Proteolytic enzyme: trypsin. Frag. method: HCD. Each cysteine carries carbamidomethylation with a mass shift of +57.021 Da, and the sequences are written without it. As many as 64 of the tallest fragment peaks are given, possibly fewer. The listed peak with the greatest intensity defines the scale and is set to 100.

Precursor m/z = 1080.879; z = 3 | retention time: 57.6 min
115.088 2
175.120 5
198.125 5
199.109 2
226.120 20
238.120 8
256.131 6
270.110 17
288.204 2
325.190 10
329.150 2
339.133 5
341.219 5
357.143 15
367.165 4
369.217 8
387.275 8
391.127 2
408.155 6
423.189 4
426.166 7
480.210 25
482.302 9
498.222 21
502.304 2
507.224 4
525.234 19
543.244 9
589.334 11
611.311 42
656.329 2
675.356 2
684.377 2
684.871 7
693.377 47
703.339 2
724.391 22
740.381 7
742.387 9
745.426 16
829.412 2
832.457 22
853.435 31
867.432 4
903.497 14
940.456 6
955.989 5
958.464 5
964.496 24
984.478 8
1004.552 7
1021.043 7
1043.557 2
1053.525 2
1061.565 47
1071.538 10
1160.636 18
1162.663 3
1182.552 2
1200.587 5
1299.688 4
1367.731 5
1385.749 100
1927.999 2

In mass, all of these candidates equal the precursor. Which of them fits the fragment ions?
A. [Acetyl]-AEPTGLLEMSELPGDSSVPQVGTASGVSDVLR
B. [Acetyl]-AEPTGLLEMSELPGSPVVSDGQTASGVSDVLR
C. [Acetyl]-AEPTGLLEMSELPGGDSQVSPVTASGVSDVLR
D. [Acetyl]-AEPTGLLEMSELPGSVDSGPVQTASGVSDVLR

Result: A, [Acetyl]-AEPTGLLEMSELPGDSSVPQVGTASGVSDVLR.

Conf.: confident
Annotated peaks: 175.12 = y(1) +R, 288.20 = y(2) +L, 387.28 = y(3) +V, 502.30 = y(4) +D, 589.33 = y(5) +S, 745.43 = y(7) +GV, 832.46 = y(8) +S, 903.50 = y(9) +A, 1004.55 = y(10) +T, 1061.57 = y(11) +G, 1160.64 = y(12) +V, 1385.75 = y(14) +PQ, 693.38 = y(14)^2+, 1928.00 = y(20), 964.50 = y(20)^2+, 1021.04 = y(21)^2+ +L, 498.22 = b(5), 611.31 = b(6) +L, 724.39 = b(7) +L, 853.44 = b(8) +E, 984.48 = b(9) +M, 1043.56 = y(11)-H2O, 1367.73 = y(14)-H2O, 684.38 = y(14)-H2O^2+, 684.87 = y(14)-NH3^2+, 955.99 = y(20)-NH3^2+, 423.19 = b(4)-H2O, 480.21 = b(5)-H2O, 1182.55 = b(11)-H2O, 198.13 = internal-PQ-CO, 199.11 = internal-PT, 226.12 = internal-PQ, 238.12 = internal-PTG-H2O, 256.13 = internal-PTG, 270.11 = internal-PGD, 325.19 = internal-VPQ, 357.14 = internal-PGDS, 369.22 = internal-PTGL, 482.30 = internal-PTGLL, 543.24 = internal-PGDSSV